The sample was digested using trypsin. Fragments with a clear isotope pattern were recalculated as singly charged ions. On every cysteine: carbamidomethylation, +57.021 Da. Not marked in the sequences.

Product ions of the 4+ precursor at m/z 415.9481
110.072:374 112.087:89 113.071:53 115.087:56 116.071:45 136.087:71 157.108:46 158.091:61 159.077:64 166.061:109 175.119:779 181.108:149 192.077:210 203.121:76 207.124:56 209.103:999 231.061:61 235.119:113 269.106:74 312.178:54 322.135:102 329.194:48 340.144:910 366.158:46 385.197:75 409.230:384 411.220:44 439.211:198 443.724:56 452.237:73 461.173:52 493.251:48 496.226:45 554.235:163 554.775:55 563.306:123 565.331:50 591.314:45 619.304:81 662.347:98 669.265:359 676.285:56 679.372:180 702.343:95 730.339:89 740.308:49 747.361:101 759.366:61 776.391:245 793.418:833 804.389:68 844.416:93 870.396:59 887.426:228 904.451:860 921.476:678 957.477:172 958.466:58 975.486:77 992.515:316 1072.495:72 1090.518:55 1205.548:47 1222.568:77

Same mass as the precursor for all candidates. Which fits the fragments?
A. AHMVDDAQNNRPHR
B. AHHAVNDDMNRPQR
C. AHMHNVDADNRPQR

Chosen: A (AHMVDDAQNNRPHR).

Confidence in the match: high
Annotated peaks:
110.07  H immonium
112.09  R-NH3 immonium
157.11  y(1)-H2O
158.09  y(1)-NH3
175.12  y(1)
181.11  a(2)
207.12  PH-CO internal
209.10  b(2)
231.06  DD internal
235.12  PH internal
269.11  HM internal
312.18  y(2)
322.14  b(3)-H2O
340.14  b(3)
385.20  NNR internal
409.23  y(3)
411.22  a(4)
439.21  b(4)
461.17  MVDD internal
496.23  b(13)^3+
554.24  b(5)
565.33  y(4)
662.35  y(5)-NH3
669.27  b(6)
679.37  y(5)
740.31  b(7)
776.39  y(6)-NH3
793.42  y(6)
904.45  y(7)-NH3
921.48  y(7)
975.49  y(8)-NH3
992.52  y(8)
1090.52  y(9)-NH3
1205.55  y(10)-NH3
1222.57  y(10)